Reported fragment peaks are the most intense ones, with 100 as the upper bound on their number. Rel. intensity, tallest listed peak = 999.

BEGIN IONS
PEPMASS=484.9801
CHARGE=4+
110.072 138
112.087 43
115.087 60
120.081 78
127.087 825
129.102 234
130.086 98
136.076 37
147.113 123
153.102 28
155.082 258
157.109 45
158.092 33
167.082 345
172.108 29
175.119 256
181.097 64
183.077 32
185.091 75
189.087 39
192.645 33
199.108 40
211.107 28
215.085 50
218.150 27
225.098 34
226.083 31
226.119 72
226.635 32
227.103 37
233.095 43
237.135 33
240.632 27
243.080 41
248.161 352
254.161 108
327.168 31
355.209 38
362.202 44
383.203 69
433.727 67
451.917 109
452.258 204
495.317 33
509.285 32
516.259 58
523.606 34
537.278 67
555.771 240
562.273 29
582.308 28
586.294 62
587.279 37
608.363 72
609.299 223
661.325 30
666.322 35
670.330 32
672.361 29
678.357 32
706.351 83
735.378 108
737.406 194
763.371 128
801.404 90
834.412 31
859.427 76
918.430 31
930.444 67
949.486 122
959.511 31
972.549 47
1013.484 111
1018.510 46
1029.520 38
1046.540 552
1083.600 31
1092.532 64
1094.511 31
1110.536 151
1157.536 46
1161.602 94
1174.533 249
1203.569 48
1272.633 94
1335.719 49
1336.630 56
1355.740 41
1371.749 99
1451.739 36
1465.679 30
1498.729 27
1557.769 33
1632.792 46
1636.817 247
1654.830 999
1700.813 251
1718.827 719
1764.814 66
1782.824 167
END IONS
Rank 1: GPPREPEPM(+15.99)EERPPM(+15.99)R
Certainty: high, 99%
Modified residues: oxidation on M9 and oxidation on M15
Molecular formula: C80H129N25O27S2
Theoretical neutral mass: 1935.8931 Da
Explained intensity: 41%
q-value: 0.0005
From protein: Plasminogen activator inhibitor 1 RNA-binding protein (LOC118266810, A0A2H1WD76)
Location: 356-371
Observed mass: 1935.891 Da
Fragment assignments:
Imm-R-NH3	112.087
a2	127.087
b2	155.082
y1-H2O	157.109
y1-NH3	158.092
y1	175.119
y3-CH4SO	355.209
int(PRE)	383.203
y4-CH4SO	452.258
a5	509.285
y4	516.259
b5	537.278
y5-CH4SO	608.363
int(PREPE)	609.299
y5	672.361
int(PPREPE)	706.351
a7	735.378
y6-CH4SO	737.406
b7	763.371
y6	801.404
y7	930.444
y8-CH4SO	1013.484
y9-CH4SO	1110.536
y9	1174.533
y11-CH4SO	1336.630
y12-CH4SO	1465.679
y14-CH4SO	1718.827
y14-H2O	1764.814
y14	1782.824

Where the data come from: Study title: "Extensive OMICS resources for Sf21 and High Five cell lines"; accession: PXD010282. Organisms in this study: Spodoptera frugiperda and Trichoplusia ni. Conditions of this sample: strain: Sf21; material: cells; extract: tryptic peptides, high pH reversed-phase prefractionated; method: MaxQuant Andromeda peak list, HCD FTMS. Digestion enzyme: trypsin. Multiply charged fragments may be listed at their singly charged m/z, since the data were charge-deconvoluted.